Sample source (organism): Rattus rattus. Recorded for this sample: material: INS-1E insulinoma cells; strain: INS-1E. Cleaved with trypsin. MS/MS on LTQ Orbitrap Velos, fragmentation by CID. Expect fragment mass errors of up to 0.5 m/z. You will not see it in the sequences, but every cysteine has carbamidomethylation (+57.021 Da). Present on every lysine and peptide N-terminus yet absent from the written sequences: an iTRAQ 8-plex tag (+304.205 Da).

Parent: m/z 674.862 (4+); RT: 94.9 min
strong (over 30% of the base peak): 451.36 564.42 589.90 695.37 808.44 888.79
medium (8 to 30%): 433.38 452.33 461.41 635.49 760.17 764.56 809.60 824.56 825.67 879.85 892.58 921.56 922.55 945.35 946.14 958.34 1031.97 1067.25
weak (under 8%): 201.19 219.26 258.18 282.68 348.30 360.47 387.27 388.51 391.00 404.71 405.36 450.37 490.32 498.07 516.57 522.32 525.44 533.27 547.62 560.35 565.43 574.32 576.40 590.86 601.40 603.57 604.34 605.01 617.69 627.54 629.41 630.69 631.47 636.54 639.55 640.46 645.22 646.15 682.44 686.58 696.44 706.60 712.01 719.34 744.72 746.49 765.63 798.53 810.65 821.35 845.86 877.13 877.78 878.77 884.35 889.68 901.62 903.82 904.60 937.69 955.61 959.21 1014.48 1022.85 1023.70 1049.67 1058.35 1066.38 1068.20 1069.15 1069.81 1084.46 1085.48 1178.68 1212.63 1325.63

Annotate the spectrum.
451.36,y(1)+ +K
564.42,y(2)+ +L
635.49,y(3)+ +A
764.56,y(4)+ +E
605.01,y(8)++
686.58,y(9)++ +Y
760.17,y(10)++ +F
824.56,y(11)++ +E
888.79,y(12)++ +Q
945.35,y(13)++ +L
695.37,b(3)+ +QM(ox)D
808.44,b(4)+ +L
921.56,b(5)+ +L
461.41,b(5)++
1049.67,b(6)+ +Q
1178.68,b(7)+ +E
589.90,b(7)++
1325.63,b(8)+ +F
1031.97,b(14)++
1067.25,b(15)++ +A
746.49,y(4)-H2O+
405.36,a(1)+
433.38,b(1)+ or y(1)-H2O+
879.85,y(12)-H2O++ or y(12)-NH3++
452.33,y(1)+ 13C
565.43,y(2)+ 13C
636.54,y(3)+ 13C
696.44,b(3)+ 13C
765.63,y(4)+ 13C
922.55,b(5)+ 13C

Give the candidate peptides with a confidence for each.
QM(ox)DLLQEFYETTLEALK (very high, 99%)

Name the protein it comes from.
COP9 signalosome complex subunit 2 (Cops2, P61203, Rattus norvegicus), residues 124 to 140.